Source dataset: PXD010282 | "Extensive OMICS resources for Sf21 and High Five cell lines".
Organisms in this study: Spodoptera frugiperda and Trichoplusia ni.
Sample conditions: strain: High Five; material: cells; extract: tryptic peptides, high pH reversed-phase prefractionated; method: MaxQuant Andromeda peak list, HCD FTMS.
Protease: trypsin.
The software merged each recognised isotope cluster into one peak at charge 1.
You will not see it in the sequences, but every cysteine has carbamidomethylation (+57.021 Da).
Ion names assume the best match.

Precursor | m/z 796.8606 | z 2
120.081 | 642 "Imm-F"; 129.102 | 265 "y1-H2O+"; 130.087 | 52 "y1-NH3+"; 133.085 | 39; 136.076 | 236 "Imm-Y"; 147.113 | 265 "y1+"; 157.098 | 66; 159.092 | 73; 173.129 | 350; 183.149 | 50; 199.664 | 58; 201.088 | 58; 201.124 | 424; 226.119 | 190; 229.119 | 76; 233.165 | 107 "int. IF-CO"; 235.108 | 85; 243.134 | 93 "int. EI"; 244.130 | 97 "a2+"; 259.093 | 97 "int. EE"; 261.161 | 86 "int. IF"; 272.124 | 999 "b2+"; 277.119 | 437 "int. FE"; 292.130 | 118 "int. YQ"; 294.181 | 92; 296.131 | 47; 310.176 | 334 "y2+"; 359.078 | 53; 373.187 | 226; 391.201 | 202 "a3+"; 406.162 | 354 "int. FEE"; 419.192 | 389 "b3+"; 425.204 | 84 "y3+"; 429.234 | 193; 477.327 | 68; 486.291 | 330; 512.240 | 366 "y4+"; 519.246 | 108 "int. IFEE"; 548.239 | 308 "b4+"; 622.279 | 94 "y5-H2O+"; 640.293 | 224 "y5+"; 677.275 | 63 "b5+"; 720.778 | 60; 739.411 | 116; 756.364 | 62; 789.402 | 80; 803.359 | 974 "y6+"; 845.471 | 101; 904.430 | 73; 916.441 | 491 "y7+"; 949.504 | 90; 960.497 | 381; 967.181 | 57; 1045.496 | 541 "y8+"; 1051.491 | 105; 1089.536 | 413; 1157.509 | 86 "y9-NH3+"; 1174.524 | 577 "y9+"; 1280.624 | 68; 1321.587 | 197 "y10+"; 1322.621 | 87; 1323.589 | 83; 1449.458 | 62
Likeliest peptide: [+43.0058]-DIFEEIYQSDYK 0.85
Modified residues: carbamylation on the N-terminus; Monoisotopic mass: 1591.7042 Da; Precursor mass error: +1.5 ppm; Cleavages seen: 10 of 11